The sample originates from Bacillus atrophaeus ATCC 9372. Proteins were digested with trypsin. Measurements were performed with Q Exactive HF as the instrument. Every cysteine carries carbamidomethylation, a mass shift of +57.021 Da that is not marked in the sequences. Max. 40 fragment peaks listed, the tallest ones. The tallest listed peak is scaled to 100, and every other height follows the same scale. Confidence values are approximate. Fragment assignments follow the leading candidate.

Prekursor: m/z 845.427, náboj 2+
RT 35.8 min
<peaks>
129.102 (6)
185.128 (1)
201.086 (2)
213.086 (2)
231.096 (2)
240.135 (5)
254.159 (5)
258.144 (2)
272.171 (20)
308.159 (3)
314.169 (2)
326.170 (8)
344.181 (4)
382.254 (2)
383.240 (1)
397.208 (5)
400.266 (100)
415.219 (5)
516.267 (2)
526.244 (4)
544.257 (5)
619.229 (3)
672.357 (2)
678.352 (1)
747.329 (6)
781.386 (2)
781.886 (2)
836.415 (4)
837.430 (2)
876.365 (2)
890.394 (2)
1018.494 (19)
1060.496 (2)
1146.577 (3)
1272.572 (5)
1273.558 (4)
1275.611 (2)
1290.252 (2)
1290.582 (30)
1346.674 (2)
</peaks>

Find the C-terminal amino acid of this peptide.
K, that is, lysine.

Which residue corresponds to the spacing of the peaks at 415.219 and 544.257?
For a gap of 129.038, the match is glutamate (E), with residue mass 129.043.

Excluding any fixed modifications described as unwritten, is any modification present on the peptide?
No modification to report.

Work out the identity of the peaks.
y3 +PRK 400.27 | y5 +YD 678.35 | y8 +PNE 1018.49 | y9 +K 1146.58 | y10 +E 1275.61 | y11 +A 1346.67 | b2 +ET 231.10 | b3 +L 344.18 | b4 +A 415.22 | b5 +E 544.26 | b6 +K 672.36 | b11 1290.58 | y1-H2O 129.10 | y3-H2O 382.25 | y3-NH3 383.24 | b2-H2O 213.09 | b3-H2O 326.17 | b4-H2O 397.21 | b5-H2O 526.24 | b11-H2O 1272.57 | b11-NH3 1273.56 | a5 516.27 | precursor-H2O^2+ 836.42 | LA internal 185.13 | AE internal 201.09 | EK-H2O internal 240.14 | PR internal 254.16 | EK internal 258.14 | LAE internal 314.17 | PNEYD internal 619.23

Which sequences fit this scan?
1. ETLAEKPNEYDPRK [firm, 99%]

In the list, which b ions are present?
b2, b3, b4, b5, b6 and b11.

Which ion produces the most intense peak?
That peak, m/z 400.266, is y3: the last 3 residues (PRK), charge 1+.

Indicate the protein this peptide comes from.
Fructose-bisphosphate aldolase (BATR1942_16520, A0ABN3ZGP5), residues 246 to 259.

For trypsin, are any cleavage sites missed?
1: after R13.